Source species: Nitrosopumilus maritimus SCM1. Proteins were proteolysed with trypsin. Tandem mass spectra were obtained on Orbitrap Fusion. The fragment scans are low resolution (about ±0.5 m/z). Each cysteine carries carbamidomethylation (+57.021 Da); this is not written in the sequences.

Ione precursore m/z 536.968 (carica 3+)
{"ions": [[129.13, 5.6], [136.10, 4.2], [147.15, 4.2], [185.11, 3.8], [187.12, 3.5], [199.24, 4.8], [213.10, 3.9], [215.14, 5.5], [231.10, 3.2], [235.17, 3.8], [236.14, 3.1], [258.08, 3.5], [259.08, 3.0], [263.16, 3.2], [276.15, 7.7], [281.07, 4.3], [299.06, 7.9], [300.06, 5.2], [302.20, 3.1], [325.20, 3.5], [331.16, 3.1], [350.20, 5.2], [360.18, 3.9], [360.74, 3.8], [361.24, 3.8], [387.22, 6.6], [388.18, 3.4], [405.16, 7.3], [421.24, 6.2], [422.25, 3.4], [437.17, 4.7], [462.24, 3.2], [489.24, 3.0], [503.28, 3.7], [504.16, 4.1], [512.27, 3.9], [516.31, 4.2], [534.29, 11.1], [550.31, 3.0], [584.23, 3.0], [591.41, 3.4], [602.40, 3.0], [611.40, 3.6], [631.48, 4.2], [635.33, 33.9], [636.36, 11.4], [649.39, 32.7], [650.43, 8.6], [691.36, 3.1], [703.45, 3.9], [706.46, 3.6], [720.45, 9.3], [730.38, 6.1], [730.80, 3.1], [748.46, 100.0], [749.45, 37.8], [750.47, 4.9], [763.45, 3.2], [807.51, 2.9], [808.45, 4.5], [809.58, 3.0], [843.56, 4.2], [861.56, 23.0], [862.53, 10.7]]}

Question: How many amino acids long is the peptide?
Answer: It contains 14 residues.

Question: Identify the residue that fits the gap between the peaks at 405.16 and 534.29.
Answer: The gap equals 129.13 and corresponds to glutamate (E), which has a residue mass of 129.04.

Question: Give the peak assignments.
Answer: 147.15 [y1 +K], 276.15 [y2 +E], 405.16 [y3 +E], 534.29 [y4 +E], 635.33 [y5 +T], 213.10 [b2 +VL], 350.20 [b3 +H], 421.24 [b4 +A], 649.39 [b6 +LD], 129.13 [y1-H2O], 387.22 [y3-H2O], 720.45 [a7], 748.46 [y6 or b7], 861.56 [b8 or y7], 636.36 [y5 isotope], 650.43 [b6 isotope]

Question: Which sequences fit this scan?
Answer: VLHALDVILTEEEK, 0.99

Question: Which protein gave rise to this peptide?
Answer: Putative [LysW]-aminoadipate semialdehyde/glutamate semialdehyde transaminase (lysJ, A9A1K8), residues 374 to 387.

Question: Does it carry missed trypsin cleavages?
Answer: The peptide contains none.

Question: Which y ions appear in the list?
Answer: y1, y2, y3, y4 and y5.

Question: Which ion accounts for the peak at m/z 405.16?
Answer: That's y3 at m/z 405.16, in other words the last 3 residues (EEK), charge 1+.